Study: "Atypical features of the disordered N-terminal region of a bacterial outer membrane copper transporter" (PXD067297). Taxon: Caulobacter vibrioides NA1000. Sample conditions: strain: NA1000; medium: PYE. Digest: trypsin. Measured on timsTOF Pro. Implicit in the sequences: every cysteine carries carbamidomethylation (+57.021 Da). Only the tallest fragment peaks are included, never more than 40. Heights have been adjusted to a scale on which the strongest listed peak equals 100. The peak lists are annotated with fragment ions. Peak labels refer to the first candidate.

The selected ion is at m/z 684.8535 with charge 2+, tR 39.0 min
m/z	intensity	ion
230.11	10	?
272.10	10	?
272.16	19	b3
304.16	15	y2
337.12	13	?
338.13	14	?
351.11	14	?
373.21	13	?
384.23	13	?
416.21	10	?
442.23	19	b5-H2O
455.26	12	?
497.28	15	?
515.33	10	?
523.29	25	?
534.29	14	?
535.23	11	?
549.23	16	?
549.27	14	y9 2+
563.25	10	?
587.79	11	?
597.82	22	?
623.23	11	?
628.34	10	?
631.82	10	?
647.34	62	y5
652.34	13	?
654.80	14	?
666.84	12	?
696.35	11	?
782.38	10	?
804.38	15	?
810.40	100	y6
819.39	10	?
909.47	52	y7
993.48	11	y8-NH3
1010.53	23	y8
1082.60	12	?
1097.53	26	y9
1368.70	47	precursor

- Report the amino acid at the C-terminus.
  Arginine (R).

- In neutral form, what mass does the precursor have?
  It is 1367.692 Da, since (m/z − 1.00728) × 2 gives that value.

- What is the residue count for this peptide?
  12 residues long.

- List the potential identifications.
  ASLSTVYETLER (confidence 99%)